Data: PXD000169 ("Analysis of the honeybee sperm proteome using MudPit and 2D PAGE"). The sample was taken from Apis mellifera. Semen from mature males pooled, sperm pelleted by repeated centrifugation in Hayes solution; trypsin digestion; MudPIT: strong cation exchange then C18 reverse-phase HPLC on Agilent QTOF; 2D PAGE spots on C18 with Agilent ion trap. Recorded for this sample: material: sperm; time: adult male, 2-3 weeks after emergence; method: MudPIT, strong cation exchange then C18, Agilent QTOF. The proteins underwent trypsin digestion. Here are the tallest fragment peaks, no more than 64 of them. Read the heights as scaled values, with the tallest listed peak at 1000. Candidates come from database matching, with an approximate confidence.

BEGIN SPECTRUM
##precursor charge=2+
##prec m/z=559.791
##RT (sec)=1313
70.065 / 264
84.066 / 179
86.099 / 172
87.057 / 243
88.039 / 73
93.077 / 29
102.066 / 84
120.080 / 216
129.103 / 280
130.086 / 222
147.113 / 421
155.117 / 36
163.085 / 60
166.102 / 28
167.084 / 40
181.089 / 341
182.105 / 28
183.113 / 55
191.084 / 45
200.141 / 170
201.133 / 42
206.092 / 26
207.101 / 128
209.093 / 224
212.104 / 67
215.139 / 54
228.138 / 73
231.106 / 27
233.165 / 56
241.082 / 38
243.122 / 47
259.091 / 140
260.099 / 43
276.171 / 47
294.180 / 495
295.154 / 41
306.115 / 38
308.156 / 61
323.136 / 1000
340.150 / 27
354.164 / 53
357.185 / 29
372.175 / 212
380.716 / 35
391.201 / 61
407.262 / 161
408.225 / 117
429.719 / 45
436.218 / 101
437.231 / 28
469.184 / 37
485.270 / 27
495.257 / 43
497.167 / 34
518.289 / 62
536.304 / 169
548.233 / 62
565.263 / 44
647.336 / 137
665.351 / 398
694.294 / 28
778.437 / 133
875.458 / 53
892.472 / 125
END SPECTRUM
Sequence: EPNLEELFK [confident, 99%]
Calculated mass: 1117.5655 Da
Matched intensity: 72%
Cleavages seen: 8 of 8
Protein: Uncharacterized protein LOC551661 (LOC551661, A0A7M7R7T4)
Protein positions: 648-656
Cleavage: one end was not made by the enzyme
Order taken from the database: none
Fragment assignments:
- 323.14: b3-H2O
- 294.18: y2
- 147.11: y1
- 665.35: y5
- 129.10: y1-H2O
- 70.07: P immonium
- 87.06: N immonium
- 209.09: b2-H2O
- 130.09: y1-NH3
- 120.08: F immonium
- 372.18: int LEE
- 86.10: L/I immonium
- 536.30: y4
- 407.26: y3
- 259.09: int EE
- 647.34: y5-H2O
- 778.44: y6
- 892.47: y7
- 436.22: b4-H2O
- 212.10: int PN
- 518.29: y4-H2O
- 354.16: int LEE-H2O
- 875.46: y7-NH3
- 276.17: y2-H2O
- 565.26: b5-H2O
- 260.10: int EE M+1
- 495.26: y8++
- 241.08: int EE-H2O
- 380.72: y6-H2O++
- 694.29: b6-H2O